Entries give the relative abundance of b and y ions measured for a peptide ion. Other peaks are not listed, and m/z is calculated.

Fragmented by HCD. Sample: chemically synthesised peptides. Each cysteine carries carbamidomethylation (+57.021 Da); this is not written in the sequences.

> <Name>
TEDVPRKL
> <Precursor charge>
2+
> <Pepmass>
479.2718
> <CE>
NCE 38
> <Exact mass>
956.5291
* 513.351 999 y4
* 727.446 669 y6
* 612.419 589 y5
* 346.124 370 b3
* 231.098 310 b2
* 856.489 110 y7
* 260.197 70 y2
* 416.298 50 y3
* 257.179 40 y4 2+
* 306.713 30 y5 2+
* 132.102 10 y1

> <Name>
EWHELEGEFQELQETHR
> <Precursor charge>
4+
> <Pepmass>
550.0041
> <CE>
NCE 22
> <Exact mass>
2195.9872
* 594.294 999 y9 2+
* 687.326 839 y11 2+
* 520.760 480 y8 2+
* 396.532 390 y9 3+
* 456.730 280 y7 2+
* 658.815 160 y10 2+
* 751.847 130 y12 2+
* 392.209 110 y6 2+
* 458.553 100 y11 3+
* 670.327 90 y5
* 542.268 80 y4
* 347.509 60 y8 3+
* 412.682 50 b6 2+
* 505.714 50 b8 2+
* 707.799 50 b11 2+
* 335.667 40 y5 2+
* 1010.421 40 b8
* 579.249 30 b9 2+
* 627.962 30 y15 3+
* 689.989 30 y16 3+
* 695.315 30 b5
* 783.411 30 y6
* 824.357 30 b6
* 175.119 20 y1
* 348.161 20 b5 2+
* 439.546 20 y10 3+
* 582.231 20 b4
* 643.278 20 b10 2+
* 881.379 20 b7
* 912.453 20 y7
* 271.638 10 y4 2+
* 312.178 10 y2
* 441.193 10 b7 2+
* 501.567 10 y12 3+

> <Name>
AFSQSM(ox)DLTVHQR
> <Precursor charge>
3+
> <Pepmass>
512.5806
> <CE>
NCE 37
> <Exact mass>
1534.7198
* 640.353 999 y5
* 440.236 989 y3
* 539.305 549 y4
* 753.437 529 y6
* 868.464 490 y7
* 303.178 470 y2
* 175.119 380 y1
* 219.113 320 b2
* 551.769 170 y9 2+
* 220.622 140 y3 2+
* 1102.531 140 y9
* 434.735 80 y7 2+
* 659.314 80 y11 2+
* 1015.499 80 y8
* 377.222 60 y6 2+
* 270.156 50 y4 2+

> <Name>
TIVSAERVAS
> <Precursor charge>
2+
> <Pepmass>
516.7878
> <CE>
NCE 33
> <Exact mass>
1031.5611
* 818.437 999 y8
* 215.139 729 b2
* 719.368 639 y7
* 632.336 160 y6
* 561.299 70 y5
* 314.207 60 b3
* 432.257 40 y4
* 106.050 20 y1
* 177.087 20 y2
* 409.722 20 y8 2+
* 757.420 20 b7
* 379.214 10 b7 2+
* 401.239 10 b4
* 856.489 10 b8

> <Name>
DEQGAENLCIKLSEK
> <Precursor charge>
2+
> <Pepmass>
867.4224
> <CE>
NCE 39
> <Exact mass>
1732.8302
* 245.077 999 b2
* 363.187 961 y3
* 604.366 923 y5
* 476.271 670 y4
* 147.113 557 y1
* 877.481 455 y7
* 430.157 417 b4
* 373.135 316 b3
* 990.565 253 y8
* 276.155 240 y2
* 717.451 240 y6
* 1361.709 228 y12
* 1104.608 202 y9
* 1233.651 114 y10
* 501.194 76 b5
* 1304.688 63 y11
* 744.279 38 b7

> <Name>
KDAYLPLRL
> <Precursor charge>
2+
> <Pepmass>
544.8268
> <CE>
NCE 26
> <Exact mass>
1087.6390
* 960.551 999 y8
* 498.340 889 y4
* 845.524 609 y7
* 611.424 440 y5
* 774.487 330 y6
* 591.314 280 b5
* 244.129 240 b2
* 315.166 140 b3
* 478.230 120 b4
* 479.279 100 b8 2+
* 288.203 20 y2
* 132.102 10 y1
* 401.287 10 y3
* 801.451 10 b7